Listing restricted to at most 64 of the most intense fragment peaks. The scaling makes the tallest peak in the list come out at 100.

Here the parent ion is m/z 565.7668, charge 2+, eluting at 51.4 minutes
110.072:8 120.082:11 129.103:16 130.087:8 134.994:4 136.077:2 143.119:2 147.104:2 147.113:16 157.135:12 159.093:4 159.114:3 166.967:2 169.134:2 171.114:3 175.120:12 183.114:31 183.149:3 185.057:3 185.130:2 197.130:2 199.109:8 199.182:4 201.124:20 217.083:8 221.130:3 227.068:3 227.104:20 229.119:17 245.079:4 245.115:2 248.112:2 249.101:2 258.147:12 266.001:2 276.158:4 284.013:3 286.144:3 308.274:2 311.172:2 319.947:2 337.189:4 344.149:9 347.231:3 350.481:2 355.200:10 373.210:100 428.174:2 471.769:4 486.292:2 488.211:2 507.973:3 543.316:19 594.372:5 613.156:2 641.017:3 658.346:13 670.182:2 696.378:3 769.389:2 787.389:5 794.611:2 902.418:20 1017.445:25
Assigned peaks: 147.113 (y1), 276.158 (y2), 373.210 (y3), 486.292 (y4), 543.316 (y5), 658.346 (y6), 787.389 (y7), 902.418 (y8), 1017.445 (y9), 229.119 (b2), 344.149 (b3), 129.103 (y1-H2O), 130.087 (y1-NH3), 258.147 (y2-H2O), 355.200 (y3-H2O), 769.389 (y7-H2O), 201.124 (a2), 143.119 (internal-GL-CO), 171.114 (internal-GL), 199.109 (internal-PE-CO), 217.083 (internal-DE-CO), 227.068 (internal-DE-H2O), 227.104 (internal-PE), 245.079 (internal-DE), 286.144 (internal-DGL)
Match: LDDEDGLPEK [0.99]
Mods: none
Chemical formula: C47H75N11O21
Calculated monoisotopic mass: 1129.5139 Da
Share of listed intensity explained: 68%
Backbone bonds with an ion: 9 of 9
Protein: Splicing factor, proline- and glutamine-rich (SFPQ, P23246)
Residues: 453-462
Measured neutral mass: 1129.519 Da
Order taken from the database: none

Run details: The sample was taken from Homo sapiens. Fragmentation type: HCD.